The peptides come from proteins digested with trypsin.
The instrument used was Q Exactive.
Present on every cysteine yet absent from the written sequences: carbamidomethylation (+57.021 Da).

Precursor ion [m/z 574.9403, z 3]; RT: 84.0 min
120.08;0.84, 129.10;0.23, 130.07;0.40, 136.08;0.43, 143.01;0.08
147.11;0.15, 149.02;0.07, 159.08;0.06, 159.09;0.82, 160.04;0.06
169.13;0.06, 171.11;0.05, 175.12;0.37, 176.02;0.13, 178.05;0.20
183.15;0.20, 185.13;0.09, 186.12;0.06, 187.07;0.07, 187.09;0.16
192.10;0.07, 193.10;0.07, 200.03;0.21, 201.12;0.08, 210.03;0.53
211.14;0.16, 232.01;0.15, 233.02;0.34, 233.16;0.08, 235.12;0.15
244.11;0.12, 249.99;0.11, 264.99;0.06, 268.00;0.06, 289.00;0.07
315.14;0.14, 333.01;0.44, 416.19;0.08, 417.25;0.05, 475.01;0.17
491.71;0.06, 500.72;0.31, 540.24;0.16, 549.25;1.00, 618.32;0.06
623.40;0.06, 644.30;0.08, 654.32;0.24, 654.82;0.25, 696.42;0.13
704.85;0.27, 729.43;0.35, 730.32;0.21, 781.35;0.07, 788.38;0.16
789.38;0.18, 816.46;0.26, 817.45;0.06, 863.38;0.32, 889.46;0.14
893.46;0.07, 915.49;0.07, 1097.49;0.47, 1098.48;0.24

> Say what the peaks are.
* 175.12 = y1
* 417.25 = y3
* 863.38 = y7
* 500.72 = y8^2+
* 1097.49 = y9
* 549.25 = y9^2+
* 654.32 = y11^2+
* 704.85 = y12^2+
* 315.14 = b3
* 416.19 = b4
* 644.30 = y5-17
* 491.71 = y8-18^2+
* 540.24 = y9-18^2+
* 789.38 = y13-17^2+
* 159.09 = immonium W
* 654.82 = y11^2+ M+1

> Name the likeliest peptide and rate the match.
AGWTPLPHSDEDLER [99%]

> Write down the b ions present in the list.
b3 and b4.

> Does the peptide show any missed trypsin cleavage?
No missed sites.

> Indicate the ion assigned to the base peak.
What appears at m/z 549.25 is y9^2+, namely the last 9 residues (PHSDEDLER), charge 2+.